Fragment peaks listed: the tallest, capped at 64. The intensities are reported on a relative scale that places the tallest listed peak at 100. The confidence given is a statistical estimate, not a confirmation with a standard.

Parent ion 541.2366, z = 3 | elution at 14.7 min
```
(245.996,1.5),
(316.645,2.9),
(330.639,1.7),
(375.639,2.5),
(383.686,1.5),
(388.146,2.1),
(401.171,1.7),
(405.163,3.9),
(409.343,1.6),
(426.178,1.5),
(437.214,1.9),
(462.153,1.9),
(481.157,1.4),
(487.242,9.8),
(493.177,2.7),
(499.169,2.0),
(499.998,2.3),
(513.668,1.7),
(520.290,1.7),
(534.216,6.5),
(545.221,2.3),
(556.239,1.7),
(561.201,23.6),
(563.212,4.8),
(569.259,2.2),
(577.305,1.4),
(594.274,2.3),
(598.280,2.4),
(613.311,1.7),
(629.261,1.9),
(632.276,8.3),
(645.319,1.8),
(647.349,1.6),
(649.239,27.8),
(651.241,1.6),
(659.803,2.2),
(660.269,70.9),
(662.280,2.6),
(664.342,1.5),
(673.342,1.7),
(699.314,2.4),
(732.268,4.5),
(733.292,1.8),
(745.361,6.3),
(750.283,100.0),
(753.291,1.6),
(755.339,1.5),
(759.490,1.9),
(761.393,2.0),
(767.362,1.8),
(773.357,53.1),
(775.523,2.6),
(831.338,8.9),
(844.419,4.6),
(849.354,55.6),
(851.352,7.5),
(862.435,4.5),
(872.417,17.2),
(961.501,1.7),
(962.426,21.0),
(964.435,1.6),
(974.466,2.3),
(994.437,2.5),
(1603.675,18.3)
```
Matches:
#1 REDC(cam)VLVTDEDDR [high, 99%]
Modifications: carbamidomethylation on C4
Elemental formula: C63H104N20O28S
Calculated mass: 1620.7050 Da
Precursor error: -10.5 ppm
Protein match: CBS-domain-containing protein (PDIGIT_LOCUS11609, A0A9W4XUU2)
Residues: 119-131
Protein's organism: Periconia digitata
Order not shown by the fragments: E2-D3, D11-R13
Labelled peaks: 405.163 [y3 +DDR], 534.216 [y4 +E], 649.239 [y5 +D], 750.283 [y6 +T], 375.639 [y6(2+)], 849.354 [y7 +V], 962.426 [y8 +L], 733.292 [y12(2+)], 401.171 [b3 +RED], 561.201 [b4 +C(cam)], 660.269 [b5 +V], 330.639 [b5(2+)], 773.357 [b6 +L], 872.417 [b7 +V], 487.242 [b8(2+) +T], 388.146 [y3-NH3], 732.268 [y6-H2O], 831.338 [y7-H2O], 755.339 [b6-H2O], 632.276 [a5], 745.361 [a6]

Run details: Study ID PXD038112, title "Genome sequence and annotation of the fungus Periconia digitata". This one is from Periconia digitata. Sample details: strain: Y3 (CNCM I-4278); material: mycelium. Protease: trypsin. The mass spectrometer was timsTOF Pro.